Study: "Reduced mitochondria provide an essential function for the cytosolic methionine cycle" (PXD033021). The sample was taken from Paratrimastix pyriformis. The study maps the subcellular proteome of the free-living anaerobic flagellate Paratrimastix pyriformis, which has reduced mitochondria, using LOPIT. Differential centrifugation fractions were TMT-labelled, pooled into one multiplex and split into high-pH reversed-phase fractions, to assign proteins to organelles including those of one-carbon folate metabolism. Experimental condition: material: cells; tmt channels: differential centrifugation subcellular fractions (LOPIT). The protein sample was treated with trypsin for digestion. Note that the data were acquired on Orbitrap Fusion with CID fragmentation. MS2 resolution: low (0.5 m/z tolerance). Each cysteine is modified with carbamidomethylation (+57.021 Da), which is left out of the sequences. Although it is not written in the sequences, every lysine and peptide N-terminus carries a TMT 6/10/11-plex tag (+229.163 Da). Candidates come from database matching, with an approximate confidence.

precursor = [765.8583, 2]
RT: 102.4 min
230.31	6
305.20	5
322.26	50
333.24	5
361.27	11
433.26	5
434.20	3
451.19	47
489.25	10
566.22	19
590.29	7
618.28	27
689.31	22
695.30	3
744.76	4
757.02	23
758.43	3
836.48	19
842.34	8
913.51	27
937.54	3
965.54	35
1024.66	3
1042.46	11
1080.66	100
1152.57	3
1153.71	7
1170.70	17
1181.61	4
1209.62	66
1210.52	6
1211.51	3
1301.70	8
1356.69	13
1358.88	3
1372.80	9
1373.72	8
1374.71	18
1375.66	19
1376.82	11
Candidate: MQEAFEDEFR (high)
Molecular formula: C64[13C]4H100N15[15N]O22S | Calculated monoisotopic mass: 1529.7023 Da | Backbone bonds with an ion: 9 of 9 | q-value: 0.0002 | Measured neutral mass: 1529.702 Da
Peak assignments: 305.20 y2-NH3 | 322.26 y2 | 333.24 a1 | 361.27 b1 | 433.26 y3-H2O | 451.19 y3 | 489.25 b2 | 566.22 y4 | 590.29 a3 | 618.28 b3 | 689.31 b4 | 695.30 y5 | 757.02 prec-H2O++ | 836.48 b5 | 842.34 y6 | 913.51 y7 | 937.54 a6 | 965.54 b6 | 1024.66 y8-H2O | 1042.46 y8 | 1080.66 b7 | 1152.57 y9-H2O | 1153.71 y9-NH3 | 1170.70 y9 | 1181.61 a8 | 1209.62 b8 | 1210.52 b8 isotope | 1356.69 b9